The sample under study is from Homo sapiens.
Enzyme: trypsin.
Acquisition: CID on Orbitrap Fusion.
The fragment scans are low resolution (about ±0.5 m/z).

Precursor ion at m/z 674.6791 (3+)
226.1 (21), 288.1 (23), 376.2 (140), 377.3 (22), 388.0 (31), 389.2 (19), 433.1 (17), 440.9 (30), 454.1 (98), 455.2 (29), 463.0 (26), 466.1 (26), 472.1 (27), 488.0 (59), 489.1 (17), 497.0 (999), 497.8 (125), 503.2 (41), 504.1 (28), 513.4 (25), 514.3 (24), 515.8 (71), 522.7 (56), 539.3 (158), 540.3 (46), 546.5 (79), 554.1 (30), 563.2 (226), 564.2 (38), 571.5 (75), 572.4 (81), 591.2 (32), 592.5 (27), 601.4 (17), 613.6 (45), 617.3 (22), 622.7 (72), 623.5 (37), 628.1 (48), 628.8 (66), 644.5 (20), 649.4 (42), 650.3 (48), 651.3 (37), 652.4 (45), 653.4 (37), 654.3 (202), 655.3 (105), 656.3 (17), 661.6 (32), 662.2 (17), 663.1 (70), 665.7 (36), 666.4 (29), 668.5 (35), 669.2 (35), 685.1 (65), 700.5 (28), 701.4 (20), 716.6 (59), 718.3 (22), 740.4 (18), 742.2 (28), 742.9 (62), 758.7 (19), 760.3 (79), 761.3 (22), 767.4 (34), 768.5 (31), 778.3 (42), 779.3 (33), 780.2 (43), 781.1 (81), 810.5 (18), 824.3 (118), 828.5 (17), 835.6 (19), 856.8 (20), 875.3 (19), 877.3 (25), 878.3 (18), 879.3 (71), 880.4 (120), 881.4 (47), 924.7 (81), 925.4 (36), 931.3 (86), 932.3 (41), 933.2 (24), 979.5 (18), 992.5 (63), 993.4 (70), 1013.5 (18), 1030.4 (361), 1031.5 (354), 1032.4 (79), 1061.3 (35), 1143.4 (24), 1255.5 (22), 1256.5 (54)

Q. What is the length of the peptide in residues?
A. The peptide has 17 residues.

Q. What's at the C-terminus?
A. Lysine [K].

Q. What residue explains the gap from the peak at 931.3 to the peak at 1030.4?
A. Observed difference: 99.1. Matching residue: valine (V). Residue mass: 99.1.

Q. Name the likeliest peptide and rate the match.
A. MAPYQGPDAVPGALDYK(+229.16)
ID confidence: high, 99%
Alternatives: none found

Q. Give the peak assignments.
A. 376.2 (y1), 377.3 (y1 13C), 466.1 (b9^2), 497.0 (y7^2), 539.3 (y2), 540.3 (y2 13C), 563.2 (a5), 591.2 (b5), 654.3 (y3), 655.3 (y3 13C), 767.4 (y4), 824.3 (b16^2), 931.3 (b9), 932.3 (b9 13C), 992.5 (y7), 1030.4 (b10), 1255.5 (b13)